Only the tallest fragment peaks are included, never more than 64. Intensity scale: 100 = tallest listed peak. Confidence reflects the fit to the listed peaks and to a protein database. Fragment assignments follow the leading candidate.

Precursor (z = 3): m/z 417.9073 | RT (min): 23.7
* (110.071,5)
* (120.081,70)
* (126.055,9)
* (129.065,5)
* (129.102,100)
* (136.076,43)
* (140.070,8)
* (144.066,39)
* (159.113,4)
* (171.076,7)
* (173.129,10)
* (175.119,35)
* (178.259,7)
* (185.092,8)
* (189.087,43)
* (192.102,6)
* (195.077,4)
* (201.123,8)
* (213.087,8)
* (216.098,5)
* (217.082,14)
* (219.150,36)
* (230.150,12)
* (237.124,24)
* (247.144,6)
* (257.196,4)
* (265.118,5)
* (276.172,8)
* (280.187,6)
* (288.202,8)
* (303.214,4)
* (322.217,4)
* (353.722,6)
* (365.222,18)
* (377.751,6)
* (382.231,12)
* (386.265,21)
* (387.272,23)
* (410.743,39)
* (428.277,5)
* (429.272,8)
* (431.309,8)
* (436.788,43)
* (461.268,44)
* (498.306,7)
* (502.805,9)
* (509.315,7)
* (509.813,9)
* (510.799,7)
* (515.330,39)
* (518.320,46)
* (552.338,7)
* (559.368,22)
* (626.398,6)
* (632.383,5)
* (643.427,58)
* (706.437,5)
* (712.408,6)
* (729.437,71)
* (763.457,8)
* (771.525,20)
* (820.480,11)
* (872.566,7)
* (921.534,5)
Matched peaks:
  136.076 immonium Y
  175.119 y1
  189.087 a2
  217.082 b2
  288.202 y2
  322.217 y5^2+
  377.751 y6-17^2+
  386.265 y6^2+
  387.272 y3
  428.277 y7-17^2+
  436.788 y7^2+
  498.306 y4-17
  509.315 y8-18^2+
  515.330 y4
  518.320 y8^2+
  626.398 y5-17
  643.427 y5
  771.525 y6
  872.566 y7
Interpretation: DTYTKKQVLR
Est. probability: 99%
Chemical formula: C55H94N16O17 | Monoisotopic mass: 1250.6983 Da | Error: +1.4 ppm | Intensity explained: 38% | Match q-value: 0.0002 | Precursor neutral mass: 1250.700 Da | Order not shown by the fragments: D1-T2
Probable co-eluting peptide: ETVTGGFGAKKR/3 at m/z 417.57, with y2 303.214, y3 431.309, y5 559.368, y6 706.437, y7 763.457, y8 820.480, y9 921.534

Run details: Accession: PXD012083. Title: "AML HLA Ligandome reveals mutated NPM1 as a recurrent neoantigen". The biological source of the sample is Homo sapiens. Conditions of this sample: clinical group: acute myeloid leukemia; extract: HLA-bound peptides (immunoprecipitation). Sample preparation did not include digestion with a protease. The fragmentation method was HCD.